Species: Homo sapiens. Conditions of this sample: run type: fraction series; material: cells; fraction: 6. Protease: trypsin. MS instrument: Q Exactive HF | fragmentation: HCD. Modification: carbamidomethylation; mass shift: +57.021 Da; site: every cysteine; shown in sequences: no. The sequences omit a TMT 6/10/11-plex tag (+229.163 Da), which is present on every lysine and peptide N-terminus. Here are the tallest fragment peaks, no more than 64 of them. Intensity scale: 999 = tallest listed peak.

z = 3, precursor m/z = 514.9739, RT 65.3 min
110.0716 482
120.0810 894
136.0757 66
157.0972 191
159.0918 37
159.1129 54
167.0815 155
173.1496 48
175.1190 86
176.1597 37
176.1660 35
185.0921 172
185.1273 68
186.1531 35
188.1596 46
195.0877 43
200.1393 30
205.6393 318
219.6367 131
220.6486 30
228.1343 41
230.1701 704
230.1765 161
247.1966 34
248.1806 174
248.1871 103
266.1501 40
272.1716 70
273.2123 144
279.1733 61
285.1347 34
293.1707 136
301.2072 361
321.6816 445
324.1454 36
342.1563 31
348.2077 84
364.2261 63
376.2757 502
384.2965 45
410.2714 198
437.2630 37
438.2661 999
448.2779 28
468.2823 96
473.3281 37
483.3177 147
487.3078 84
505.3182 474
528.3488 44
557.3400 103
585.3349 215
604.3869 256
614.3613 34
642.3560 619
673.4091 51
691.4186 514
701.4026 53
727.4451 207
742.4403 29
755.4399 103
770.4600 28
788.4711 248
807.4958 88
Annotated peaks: y1+ at 376.2757 | y2+ at 505.3182 | y3+ at 604.3869 | y4+ at 691.4186 | y5+ at 788.4711 | b1+ at 301.2072 | b2+ at 438.2661 | b2++ at 219.6367 | b3+ at 585.3349 | b3++ at 293.1707 | b4+ at 642.3560 | b4++ at 321.6816 | b5+ at 755.4399 | y2-H2O+ at 487.3078 | y4-H2O+ at 673.4091 | y5-H2O+ at 770.4600 | a1+ at 273.2123 | a2+ at 410.2714 | a3+ at 557.3400 | a4+ at 614.3613 | a5+ at 727.4451 | PS-CO internal at 157.0972 | PS-H2O internal at 167.0815 | PS internal at 185.0921 | HF internal at 285.1347 | HFG internal at 342.1563 | imm(H) at 110.0716 | imm(F) at 120.0810 | tag ion at 230.1701
Top hit: AHFGLPSVEK (prob. 99%)
Modified residues: only the fixed ones
Precursor error: +1.8 ppm
Protein: AP-1 complex subunit mu-2 (AP1M2, Q9Y6Q5)
Residues: 358-367
Taxon: Homo sapiens
Stretches of unproven order: none